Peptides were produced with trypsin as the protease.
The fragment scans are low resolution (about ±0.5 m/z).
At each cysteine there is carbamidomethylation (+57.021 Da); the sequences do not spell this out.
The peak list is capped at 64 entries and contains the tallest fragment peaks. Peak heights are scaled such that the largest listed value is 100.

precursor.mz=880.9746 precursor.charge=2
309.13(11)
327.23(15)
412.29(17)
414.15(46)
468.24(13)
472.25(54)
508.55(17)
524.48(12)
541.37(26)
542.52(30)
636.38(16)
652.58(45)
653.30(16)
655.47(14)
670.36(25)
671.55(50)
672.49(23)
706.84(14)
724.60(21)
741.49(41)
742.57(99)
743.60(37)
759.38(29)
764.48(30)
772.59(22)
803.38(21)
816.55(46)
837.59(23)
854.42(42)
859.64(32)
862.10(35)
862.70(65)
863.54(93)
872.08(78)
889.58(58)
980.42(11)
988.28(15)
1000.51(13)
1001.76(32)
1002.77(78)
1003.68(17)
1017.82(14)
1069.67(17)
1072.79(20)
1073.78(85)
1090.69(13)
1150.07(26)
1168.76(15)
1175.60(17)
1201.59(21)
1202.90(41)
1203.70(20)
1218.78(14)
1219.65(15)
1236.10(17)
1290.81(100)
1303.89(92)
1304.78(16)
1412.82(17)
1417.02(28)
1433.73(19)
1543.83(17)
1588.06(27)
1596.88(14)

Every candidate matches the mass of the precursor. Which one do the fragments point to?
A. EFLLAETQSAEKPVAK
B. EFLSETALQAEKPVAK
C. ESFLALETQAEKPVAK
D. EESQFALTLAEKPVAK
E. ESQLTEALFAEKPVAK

It's E: ESQLTEALFAEKPVAK.

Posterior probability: 0.99
Identified fragments: b3-H2O = 327.23, y4 = 414.15, y5-H2O = 524.48, b5-H2O = 541.37, y5 = 542.52, y12^2 = 652.58, b6-H2O = 670.36, y6 = 671.55, y6 isotope = 672.49, y7-H2O = 724.60, b7-H2O = 741.49, y7 = 742.57, y7 isotope = 743.60, b7 = 759.38, y15^2 = 816.55, precursor-H2O^2 = 872.08, y8 = 889.58, y9 = 1002.77, y9 isotope = 1003.68, b10-H2O = 1072.79, y10 = 1073.78, b10 = 1090.69, b11-H2O = 1201.59, y11 = 1202.90, b11 = 1219.65, y12 = 1303.89, y12 isotope = 1304.78, y13 = 1417.02, b14 = 1543.83, b15-H2O = 1596.88